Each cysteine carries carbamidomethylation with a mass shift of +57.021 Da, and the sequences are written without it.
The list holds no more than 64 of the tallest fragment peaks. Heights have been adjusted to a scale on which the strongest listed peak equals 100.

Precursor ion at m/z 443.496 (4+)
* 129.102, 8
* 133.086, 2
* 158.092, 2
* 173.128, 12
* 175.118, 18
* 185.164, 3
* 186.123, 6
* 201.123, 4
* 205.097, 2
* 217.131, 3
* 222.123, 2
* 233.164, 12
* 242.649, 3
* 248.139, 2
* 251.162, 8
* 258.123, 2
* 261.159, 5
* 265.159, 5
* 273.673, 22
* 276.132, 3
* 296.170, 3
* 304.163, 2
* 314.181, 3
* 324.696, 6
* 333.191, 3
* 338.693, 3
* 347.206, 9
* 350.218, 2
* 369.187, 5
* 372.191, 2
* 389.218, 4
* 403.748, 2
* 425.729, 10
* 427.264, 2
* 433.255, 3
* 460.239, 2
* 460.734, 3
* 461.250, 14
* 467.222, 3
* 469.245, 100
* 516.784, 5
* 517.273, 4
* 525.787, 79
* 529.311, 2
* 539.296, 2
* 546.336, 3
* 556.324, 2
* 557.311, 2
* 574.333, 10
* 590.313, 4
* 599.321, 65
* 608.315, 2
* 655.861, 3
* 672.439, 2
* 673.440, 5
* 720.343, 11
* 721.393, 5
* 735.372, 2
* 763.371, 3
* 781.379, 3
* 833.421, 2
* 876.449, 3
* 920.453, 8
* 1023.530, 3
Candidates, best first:
* GKQFLFLSINRYER (near certain, 99%)
Modified residues: none | Formula: C82H127N23O21 | Theoretical neutral mass: 1769.9577 Da | Bonds covered: 11 of 13 | Observed mass: 1769.955 Da | Stretches of unproven order: G1-K2, N10-R11
Ions assigned: 175.118 (y1) | 304.163 (y2) | 467.222 (y3) | 369.187 (y5^2+) | 425.729 (y6^2+) | 469.245 (y7^2+) | 525.787 (y8^2+) | 599.321 (y9^2+) | 655.861 (y10^2+) | 186.123 (b2) | 314.181 (b3) | 461.250 (b4) | 574.333 (b5) | 158.092 (y1-NH3) | 720.343 (y5-NH3) | 833.421 (y6-NH3) | 920.453 (y7-NH3) | 460.239 (y7-H2O^2+) | 460.734 (y7-NH3^2+) | 516.784 (y8-H2O^2+) | 517.273 (y8-NH3^2+) | 590.313 (y9-H2O^2+) | 296.170 (b3-H2O) | 222.123 (b4-H2O^2+) | 556.324 (b5-H2O) | 557.311 (b5-NH3) | 433.255 (a4) | 546.336 (a5) | 173.128 (internal LS-CO) | 201.123 (internal LS) | 233.164 (internal FL-CO) | 248.139 (internal QF-CO) | 261.159 (internal FL) | 276.132 (internal QF) | 389.218 (internal QFL)

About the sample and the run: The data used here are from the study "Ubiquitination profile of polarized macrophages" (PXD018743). The sample was taken from Mus musculus. Conditions of this sample: material: macrophages; treatment: interleukin-4; extract: K-ε-GG ubiquitin remnant peptide enrichment. The digest was prepared with trypsin. Acquired on Q Exactive with HCD.